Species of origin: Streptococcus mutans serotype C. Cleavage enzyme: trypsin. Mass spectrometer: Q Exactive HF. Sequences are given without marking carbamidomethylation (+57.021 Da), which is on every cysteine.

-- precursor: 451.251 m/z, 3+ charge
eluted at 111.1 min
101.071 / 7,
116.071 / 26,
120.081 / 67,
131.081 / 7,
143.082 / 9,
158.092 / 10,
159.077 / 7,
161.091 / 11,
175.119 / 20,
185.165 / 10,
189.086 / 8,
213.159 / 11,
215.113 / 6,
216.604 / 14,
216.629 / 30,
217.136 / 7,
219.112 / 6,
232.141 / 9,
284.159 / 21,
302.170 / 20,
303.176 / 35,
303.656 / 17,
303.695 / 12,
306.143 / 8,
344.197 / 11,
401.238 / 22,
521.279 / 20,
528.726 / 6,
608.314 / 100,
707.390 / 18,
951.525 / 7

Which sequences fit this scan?
STLVMLVSAFAGR
Match confidence: confident

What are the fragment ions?
175.12 (y1) | 232.14 (y2) | 303.18 (y3) | 521.28 (y5) | 608.31 (y6) | 707.39 (y7) | 951.53 (y9) | 189.09 (b2) | 302.17 (b3) | 401.24 (b4) | 158.09 (y1-NH3) | 215.11 (y2-NH3) | 284.16 (b3-H2O) | 161.09 (a2) | 131.08 (internal SA-CO) | 159.08 (internal SA) | 185.17 (internal LV-CO) | 213.16 (internal LV) | 219.11 (internal AF) | 306.14 (internal SAF) | 344.20 (internal LVM) | 120.08 (Imm-F)

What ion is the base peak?
m/z 608.314 represents y6, namely the last 6 residues (SAFAGR), charge 1+.